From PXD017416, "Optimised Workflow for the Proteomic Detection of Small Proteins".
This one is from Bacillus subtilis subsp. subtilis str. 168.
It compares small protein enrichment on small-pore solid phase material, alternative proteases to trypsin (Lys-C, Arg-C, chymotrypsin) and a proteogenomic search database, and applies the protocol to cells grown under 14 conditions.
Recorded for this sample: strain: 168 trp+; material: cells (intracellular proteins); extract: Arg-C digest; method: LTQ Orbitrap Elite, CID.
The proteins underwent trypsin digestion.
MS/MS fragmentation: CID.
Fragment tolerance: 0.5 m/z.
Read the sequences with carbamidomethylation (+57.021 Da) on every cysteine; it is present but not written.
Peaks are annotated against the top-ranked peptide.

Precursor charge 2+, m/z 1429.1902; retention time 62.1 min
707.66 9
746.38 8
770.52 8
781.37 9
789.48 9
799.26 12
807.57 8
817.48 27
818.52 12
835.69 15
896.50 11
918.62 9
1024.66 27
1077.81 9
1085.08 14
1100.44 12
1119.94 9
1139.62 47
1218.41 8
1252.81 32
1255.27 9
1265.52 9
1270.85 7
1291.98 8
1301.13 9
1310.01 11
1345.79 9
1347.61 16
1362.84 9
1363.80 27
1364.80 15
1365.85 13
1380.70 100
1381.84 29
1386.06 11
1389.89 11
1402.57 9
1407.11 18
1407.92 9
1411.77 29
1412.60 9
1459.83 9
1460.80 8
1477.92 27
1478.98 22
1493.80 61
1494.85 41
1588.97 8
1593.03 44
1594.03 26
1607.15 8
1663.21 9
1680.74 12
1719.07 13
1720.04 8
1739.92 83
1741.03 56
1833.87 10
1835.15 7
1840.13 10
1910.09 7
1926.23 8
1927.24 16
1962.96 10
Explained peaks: y6 at 781.37; y7 +D at 896.50; y8 +Q at 1024.66; y9 +D at 1139.62; y10 +L at 1252.81; y11 +Q at 1380.70; y12 +I at 1493.80; y13 +V at 1593.03; y14 +F at 1739.92; y24 2+ at 1386.06; b8 at 835.69; b14 at 1477.92; b16 +QL at 1719.07; y11-NH3 at 1363.80; y22-H2O 2+ at 1291.98; b8-H2O at 817.48; b14-H2O at 1459.83; b15-NH3 at 1588.97; a8 at 807.57; b8-H2O M+1 at 818.52; y11 M+1 at 1381.84; b14-H2O M+1 at 1460.80; b14 M+1 at 1478.98; y12 M+1 at 1494.85; y13 M+1 at 1594.03; b16 M+1 at 1720.04; y14 M+1 at 1741.03
Possible peptides:
* SGILAETYPSVFVIQLDQDENSFER | 99%
Modified residues: none
Calculated mass: 2856.3818 Da
Error: -5.6 ppm
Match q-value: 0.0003
Protein: Protein Veg (veg, P37466)
Protein positions: 35-59
Organism: Bacillus subtilis
Neutral mass: 2856.366 Da
Order not fixed by the main ion series: G2-Y8, P9-V11, E20-R25